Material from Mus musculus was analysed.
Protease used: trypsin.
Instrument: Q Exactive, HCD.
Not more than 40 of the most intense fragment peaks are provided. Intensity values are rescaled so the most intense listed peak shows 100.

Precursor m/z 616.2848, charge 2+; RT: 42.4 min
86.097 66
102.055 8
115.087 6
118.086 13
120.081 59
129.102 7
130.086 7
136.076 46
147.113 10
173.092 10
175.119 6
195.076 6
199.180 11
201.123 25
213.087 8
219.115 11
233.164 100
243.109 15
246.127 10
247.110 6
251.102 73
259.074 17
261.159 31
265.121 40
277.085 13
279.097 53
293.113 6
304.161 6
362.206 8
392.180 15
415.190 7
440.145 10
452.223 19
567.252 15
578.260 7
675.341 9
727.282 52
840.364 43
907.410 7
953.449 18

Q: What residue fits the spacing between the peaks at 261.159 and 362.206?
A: The gap is 101.047, which matches threonine (T), residue mass 101.048.

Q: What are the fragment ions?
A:
118.086: y1 +V
265.121: y2 +M[Oxidation]
261.159: b2 +FI
362.206: b3 +T
675.341: b6 +ANQ
201.123: y2-64
247.110: y2-18
907.410: y8-64
233.164: a2
173.092: int TA
243.109: int NQ
259.074: int EM[Oxidation]-18
277.085: int EM[Oxidation]
293.113: int YE
415.190: int TANQ
440.145: int YEM[Oxidation]
86.097: Imm-L/I
102.055: Imm-E
120.081: Imm-F
136.076: Imm-Y

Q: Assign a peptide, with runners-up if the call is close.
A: FITANQYEM[Oxidation]V
Probability: 0.99

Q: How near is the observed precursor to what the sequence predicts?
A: With a calculated m/z of 616.2868, the error comes to -3.3 ppm.

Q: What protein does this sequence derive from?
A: Tetraspanin-7 (Tspan7, Q62283), residues 240 to 249.

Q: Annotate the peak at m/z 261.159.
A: The ion b2 gives the peak at m/z 261.159; it corresponds to the first 2 residues (FI), charge 1+.

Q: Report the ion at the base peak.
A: Peak m/z 233.164 -> a2: the first 2 residues (FI), charge 1+, minus CO.